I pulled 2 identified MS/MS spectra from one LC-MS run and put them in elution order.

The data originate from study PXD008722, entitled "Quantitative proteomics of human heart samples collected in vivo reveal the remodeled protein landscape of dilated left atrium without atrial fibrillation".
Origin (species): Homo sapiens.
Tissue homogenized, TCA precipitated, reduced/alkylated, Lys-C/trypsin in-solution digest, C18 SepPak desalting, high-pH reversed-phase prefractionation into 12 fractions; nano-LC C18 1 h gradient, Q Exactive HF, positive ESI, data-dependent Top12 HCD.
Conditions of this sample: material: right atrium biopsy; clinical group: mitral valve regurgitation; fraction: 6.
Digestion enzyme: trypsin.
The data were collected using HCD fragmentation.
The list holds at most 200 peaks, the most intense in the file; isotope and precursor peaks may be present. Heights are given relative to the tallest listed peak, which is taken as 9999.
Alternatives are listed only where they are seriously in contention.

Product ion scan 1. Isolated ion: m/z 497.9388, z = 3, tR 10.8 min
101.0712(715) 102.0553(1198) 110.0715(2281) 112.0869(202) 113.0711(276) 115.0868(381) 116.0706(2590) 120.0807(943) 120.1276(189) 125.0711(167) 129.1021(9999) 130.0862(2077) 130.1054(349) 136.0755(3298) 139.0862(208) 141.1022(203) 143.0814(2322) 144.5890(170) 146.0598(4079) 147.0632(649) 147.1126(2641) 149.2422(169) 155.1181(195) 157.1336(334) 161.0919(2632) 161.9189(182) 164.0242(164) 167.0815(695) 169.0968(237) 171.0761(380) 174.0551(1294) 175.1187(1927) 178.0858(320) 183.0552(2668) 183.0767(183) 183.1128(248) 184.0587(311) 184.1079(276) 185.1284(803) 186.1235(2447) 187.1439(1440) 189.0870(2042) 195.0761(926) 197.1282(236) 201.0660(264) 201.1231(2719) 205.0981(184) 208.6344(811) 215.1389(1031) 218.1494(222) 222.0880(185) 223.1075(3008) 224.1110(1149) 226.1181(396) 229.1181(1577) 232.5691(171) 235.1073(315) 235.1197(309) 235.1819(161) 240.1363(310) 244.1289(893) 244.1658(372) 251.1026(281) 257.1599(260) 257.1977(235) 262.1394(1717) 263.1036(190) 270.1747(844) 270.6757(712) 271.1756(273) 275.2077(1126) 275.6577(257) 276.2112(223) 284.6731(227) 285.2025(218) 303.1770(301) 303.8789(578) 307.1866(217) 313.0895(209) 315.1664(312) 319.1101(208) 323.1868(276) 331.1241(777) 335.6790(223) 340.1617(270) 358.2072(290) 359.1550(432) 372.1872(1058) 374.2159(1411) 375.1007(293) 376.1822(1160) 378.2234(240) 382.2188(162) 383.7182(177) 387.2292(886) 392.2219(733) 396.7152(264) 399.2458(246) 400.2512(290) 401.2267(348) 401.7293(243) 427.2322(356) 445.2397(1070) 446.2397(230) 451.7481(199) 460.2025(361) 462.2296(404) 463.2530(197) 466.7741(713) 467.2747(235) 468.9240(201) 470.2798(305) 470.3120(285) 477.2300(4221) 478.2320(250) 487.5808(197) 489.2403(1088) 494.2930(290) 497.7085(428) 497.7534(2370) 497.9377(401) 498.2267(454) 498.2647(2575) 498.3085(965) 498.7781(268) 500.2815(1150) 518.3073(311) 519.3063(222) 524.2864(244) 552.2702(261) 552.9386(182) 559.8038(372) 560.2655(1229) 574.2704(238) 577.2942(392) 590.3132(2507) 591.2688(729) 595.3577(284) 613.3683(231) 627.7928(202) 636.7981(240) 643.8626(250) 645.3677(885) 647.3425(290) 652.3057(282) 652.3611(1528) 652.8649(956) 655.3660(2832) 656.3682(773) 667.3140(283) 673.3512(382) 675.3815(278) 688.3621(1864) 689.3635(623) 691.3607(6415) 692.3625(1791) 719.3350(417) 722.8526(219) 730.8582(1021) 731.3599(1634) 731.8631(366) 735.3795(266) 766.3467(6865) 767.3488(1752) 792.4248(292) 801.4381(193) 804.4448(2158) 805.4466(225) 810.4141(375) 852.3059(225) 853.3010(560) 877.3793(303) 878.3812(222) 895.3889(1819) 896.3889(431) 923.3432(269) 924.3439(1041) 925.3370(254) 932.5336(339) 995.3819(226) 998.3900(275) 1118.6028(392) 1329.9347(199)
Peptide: STGKAN(+0.98)KITITNDK
Reliability: 99%
Could also be: none close
Molecular formula: C62H110N18O24
Error: +0.4 ppm
Matched peaks: y1 (147.11), y2 (262.14), y3 (376.18), y4 (477.23), y5 (590.31), y6 (691.36), y7 (804.44), y8 (932.53), y8++ (466.77), y9++ (524.29), y10 (1118.60), y10++ (559.80), y12++ (652.36), y13+++ (468.92), b2 (189.09), b5 (445.24), b6 (560.27), b7 (688.36), b8 (801.44), b8++ (401.23), b9++ (451.75), b13++ (673.35), y1-H2O (129.10), y1-NH3 (130.09), y2-H2O (244.13), y3-NH3 (359.16), y4-NH3 (460.20), b2-H2O (171.08), b5-H2O (427.23), b7-H2O++ (335.68), b8-H2O++ (392.22), a2 (161.09), p+++ (497.94), int. GKA (257.16), int. KAN(+0.98) (315.17), int. TND (331.12), int. TGKA (358.21), int. GKAN(+0.98) (372.19), y1-H2O 13C (130.11), b8++ 13C (401.73), b5 13C (446.24), y8++ 13C (467.27), y4 13C (478.23), y12++ 13C (652.86), b7 13C (689.36), y6 13C (692.36), y7 13C (805.45)

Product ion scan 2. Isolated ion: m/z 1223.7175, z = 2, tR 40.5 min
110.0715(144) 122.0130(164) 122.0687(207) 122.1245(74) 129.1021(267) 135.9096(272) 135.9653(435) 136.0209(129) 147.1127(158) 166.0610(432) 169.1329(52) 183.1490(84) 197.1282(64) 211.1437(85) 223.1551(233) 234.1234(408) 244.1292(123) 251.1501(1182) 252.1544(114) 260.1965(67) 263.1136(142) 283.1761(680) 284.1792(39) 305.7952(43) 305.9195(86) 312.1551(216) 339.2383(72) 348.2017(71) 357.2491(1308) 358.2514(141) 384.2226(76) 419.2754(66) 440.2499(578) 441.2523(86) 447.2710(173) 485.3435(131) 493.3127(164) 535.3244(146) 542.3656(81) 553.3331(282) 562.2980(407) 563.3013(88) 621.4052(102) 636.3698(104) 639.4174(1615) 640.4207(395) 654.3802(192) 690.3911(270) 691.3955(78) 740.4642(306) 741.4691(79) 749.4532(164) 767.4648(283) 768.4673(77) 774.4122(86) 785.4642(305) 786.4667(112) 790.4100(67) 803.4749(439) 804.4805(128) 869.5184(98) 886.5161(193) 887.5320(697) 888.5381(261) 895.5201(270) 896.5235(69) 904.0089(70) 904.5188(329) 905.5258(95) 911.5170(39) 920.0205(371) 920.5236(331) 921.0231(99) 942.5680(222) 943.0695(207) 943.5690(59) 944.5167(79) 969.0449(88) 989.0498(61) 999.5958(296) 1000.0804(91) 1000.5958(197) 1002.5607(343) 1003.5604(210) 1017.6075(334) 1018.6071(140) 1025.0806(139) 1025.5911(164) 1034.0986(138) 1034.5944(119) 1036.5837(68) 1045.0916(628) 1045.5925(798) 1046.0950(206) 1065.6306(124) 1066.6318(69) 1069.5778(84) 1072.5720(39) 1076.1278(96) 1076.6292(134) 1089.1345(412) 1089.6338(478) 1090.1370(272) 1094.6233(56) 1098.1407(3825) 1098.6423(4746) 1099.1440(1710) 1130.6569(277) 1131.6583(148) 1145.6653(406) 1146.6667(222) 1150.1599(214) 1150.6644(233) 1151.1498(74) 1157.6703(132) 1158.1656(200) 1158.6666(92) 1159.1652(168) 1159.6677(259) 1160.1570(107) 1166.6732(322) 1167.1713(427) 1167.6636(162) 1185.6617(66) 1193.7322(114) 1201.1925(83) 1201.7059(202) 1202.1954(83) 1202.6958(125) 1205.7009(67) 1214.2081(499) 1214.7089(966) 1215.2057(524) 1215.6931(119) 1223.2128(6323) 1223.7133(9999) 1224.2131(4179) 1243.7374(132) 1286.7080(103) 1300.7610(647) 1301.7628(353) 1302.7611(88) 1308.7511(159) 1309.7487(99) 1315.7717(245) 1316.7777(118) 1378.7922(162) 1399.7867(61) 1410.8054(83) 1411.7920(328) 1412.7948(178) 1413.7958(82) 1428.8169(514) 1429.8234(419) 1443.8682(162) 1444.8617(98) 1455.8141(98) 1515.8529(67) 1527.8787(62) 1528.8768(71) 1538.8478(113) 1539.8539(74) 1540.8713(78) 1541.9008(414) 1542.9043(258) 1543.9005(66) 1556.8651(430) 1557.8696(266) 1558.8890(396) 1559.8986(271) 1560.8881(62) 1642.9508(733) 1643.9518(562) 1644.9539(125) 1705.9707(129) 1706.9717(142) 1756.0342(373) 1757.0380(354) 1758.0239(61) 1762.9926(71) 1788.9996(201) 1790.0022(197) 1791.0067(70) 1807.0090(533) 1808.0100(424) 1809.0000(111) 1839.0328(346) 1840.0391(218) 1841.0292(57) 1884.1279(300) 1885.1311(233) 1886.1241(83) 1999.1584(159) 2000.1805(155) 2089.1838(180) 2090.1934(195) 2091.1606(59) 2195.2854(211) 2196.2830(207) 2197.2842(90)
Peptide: IHPVDKLTIQGLKDFTPGKPLK with an M+1 precursor
Reliability: 99%
Could also be: none close
Molecular formula: C114H189N29O30
Matched peaks: y1 (147.11), y2 (260.20), y3 (357.25), y4 (485.34), y5 (542.37), y6 (639.42), y7 (740.46), y8 (887.53), y9 (1002.56), y10 (1130.66), y11 (1243.74), y12 (1300.76), y13 (1428.82), y14 (1541.90), y15 (1642.95), y16 (1756.03), y17 (1884.13), y17++ (942.57), y18 (1999.16), y18++ (1000.08), y20 (2195.29), y20++ (1098.14), y21++ (1166.67), b2 (251.15), b3 (348.20), b4 (447.27), b5 (562.30), b6 (690.39), b7 (803.47), b8 (904.52), b9 (1017.61), b10 (1145.67), b12 (1315.77), b13 (1443.87), b14 (1558.89), b15 (1705.97), b16 (1807.01), b16++ (904.01), b19 (2089.18), b19++ (1045.09), b21++ (1150.16), y1-H2O (129.10), y3-H2O (339.24), y8-H2O (869.52), y13-H2O (1410.81), y13-NH3 (1411.79), y20-H2O++ (1089.13), y21-H2O++ (1157.67), b7-H2O (785.46), b8-H2O (886.52), b9-H2O (999.60), b11-NH3 (1185.66), b14-H2O (1540.87), b16-H2O (1789.00), b19-NH3++ (1036.58), a2 (223.16), a4 (419.28), p-H2O++ (1214.21), p-NH3++ (1214.71), p++ (1223.21), int. PV-CO (169.13), int. PL-CO (183.15), int. PV (197.13), int. PL (211.14), int. DK (244.13), int. PGK (283.18), int. PVD (312.16), int. TPGK (384.22), int. PVDK (440.25), int. PGKPL (493.31), int. PVDKL (553.33), int. PVDKLT (654.38), Imm-H (110.07), b2 13C (252.15), int. PGK 13C (284.18), y3 13C (358.25), int. PVDK 13C (441.25), b5 13C (563.30), y6 13C (640.42), b6 13C (691.40), y7 13C (741.47), b7-H2O 13C (786.47), b7 13C (804.48), y8 13C (888.54), b8 13C (905.53), y17++ 13C (943.07), y17++ 13C2 (943.57), b9-H2O 13C (1000.60), y9 13C (1003.56), b9 13C (1018.61), b19++ 13C (1045.59), b19++ 13C2 (1046.10), y20-H2O++ 13C (1089.63), y20-H2O++ 13C2 (1090.14), y20++ 13C (1098.64), y20++ 13C2 (1099.14), y10 13C (1131.66), b10 13C (1146.67), b21++ 13C (1150.66), y21-H2O++ 13C (1158.17), y21-H2O++ 13C2 (1158.67), y21-H2O++ 13C3 (1159.17), y21++ 13C (1167.17), y21++ 13C2 (1167.66), p-NH3++ 13C (1215.21), p++ 13C (1223.71), p++ 13C2 (1224.21), y12 13C (1301.76), y12 13C2 (1302.76), b12 13C (1316.78), y13-NH3 13C (1412.79), y13-NH3 13C2 (1413.80), y13 13C (1429.82), b13 13C (1444.86), y14 13C (1542.90), y14 13C2 (1543.90), b14 13C (1559.90), y15 13C (1643.95), y15 13C2 (1644.95), b15 13C (1706.97), y16 13C (1757.04), b16-H2O 13C (1790.00), b16-H2O 13C2 (1791.01), b16 13C (1808.01), b16 13C2 (1809.00), y17 13C (1885.13), y17 13C2 (1886.12), b19 13C (2090.19), y20 13C (2196.28), y20 13C2 (2197.28)